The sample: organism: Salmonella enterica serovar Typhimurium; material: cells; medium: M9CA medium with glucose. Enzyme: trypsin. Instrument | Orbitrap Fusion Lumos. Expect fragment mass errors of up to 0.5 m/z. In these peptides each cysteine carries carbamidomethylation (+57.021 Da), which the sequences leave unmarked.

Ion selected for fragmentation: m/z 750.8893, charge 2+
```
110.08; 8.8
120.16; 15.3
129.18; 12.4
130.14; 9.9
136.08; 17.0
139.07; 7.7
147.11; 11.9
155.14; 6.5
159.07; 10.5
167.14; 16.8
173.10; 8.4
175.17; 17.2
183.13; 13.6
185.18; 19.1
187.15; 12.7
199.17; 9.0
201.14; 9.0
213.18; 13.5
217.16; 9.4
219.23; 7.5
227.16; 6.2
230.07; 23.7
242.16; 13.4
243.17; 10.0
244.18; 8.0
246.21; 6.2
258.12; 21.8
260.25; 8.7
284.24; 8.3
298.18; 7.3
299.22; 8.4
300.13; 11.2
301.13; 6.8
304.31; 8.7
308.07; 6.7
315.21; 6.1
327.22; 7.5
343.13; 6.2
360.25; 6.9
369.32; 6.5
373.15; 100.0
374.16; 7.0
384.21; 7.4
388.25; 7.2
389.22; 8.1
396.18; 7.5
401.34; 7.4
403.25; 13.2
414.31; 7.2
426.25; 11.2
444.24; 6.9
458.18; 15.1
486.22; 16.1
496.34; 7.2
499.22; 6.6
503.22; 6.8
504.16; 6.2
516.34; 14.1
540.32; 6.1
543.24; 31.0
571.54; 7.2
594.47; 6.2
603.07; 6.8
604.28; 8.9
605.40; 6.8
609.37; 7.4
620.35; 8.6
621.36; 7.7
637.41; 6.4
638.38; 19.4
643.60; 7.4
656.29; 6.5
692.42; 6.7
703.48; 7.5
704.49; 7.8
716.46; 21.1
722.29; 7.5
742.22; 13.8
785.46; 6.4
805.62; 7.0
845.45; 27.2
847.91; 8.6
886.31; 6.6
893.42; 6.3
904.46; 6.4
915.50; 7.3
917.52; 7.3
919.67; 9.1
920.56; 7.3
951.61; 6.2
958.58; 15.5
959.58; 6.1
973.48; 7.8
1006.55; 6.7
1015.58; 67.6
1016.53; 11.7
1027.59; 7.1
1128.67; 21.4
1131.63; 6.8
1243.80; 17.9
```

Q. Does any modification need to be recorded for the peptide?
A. Yes, list an acetaldehyde adduct on the N-terminus.

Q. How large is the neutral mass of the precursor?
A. 1499.764 Da, found by subtracting 1.00728 from the m/z and multiplying the difference by 2.

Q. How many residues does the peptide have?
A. The peptide has 13 residues.

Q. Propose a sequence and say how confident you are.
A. (+26.02)-CADLGLETVIVER (confidence 90%)

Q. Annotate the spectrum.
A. 373.15 is b3, 1015.58 is y9, 543.24 is b5, 845.45 is y7, 230.07 is a2, 258.12 is b2, 1128.67 is y10, 716.46 is y6, 638.38 is b6-H2O, 1243.80 is y11, 175.17 is y1, 486.22 is b4, 958.58 is y8, 458.18 is a4, 516.34 is y4, 403.25 is y3, 187.15 is b1, 1016.53 is y9 iso1, 159.07 is a1, 304.31 is y2, 374.16 is b3 iso1, 886.31 is b8, 656.29 is b6, 785.46 is b7, 959.58 is y8 iso1